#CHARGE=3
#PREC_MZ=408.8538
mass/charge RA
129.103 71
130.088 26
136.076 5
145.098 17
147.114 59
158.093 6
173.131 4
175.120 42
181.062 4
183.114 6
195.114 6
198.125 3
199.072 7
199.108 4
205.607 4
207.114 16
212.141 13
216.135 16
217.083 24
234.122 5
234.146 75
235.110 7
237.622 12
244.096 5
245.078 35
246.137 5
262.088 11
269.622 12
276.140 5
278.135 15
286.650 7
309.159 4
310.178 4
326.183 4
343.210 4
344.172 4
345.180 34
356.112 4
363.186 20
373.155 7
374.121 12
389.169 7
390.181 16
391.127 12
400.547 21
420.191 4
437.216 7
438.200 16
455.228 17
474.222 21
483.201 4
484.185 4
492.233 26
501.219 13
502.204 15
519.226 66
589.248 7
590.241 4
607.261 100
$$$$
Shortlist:
  KM(ox)NEVDEESK, probability 0.99
Mods: oxidation on M2
Formula: C48H81N13O22S
Calculated mass: 1223.5340 Da
Mass error: +4.6 ppm
Explained intensity: 72%
Bond coverage: 8 of 9
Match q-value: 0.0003
Neutral mass: 1223.540 Da
Order not fixed by the main ion series: K1-M2
Identified fragments:
129.103  y(1)-H2O
130.088  y(1)-NH3
147.114  y(1)
199.072  ES-H2O internal
212.141  b(2)-CH4SO
216.135  y(2)-H2O
217.083  ES internal
234.146  y(2)
244.096  NE internal
245.078  DE internal
262.088  M(ox)N internal
276.140  b(2)
326.183  b(3)-CH4SO
345.180  y(3)-H2O
356.112  DEE-H2O internal
363.186  y(3)
373.155  b(3)-NH3
374.121  DEE internal
390.181  b(3)
455.228  b(4)-CH4SO
474.222  y(4)-H2O
492.233  y(4)
501.219  b(4)-H2O
502.204  b(4)-NH3
519.226  b(4)
589.248  y(5)-H2O
607.261  y(5)

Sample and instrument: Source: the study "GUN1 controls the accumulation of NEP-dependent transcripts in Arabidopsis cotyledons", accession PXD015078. This sample is of Arabidopsis thaliana origin. Protease for the digest: trypsin. These spectra were measured on Q Exactive.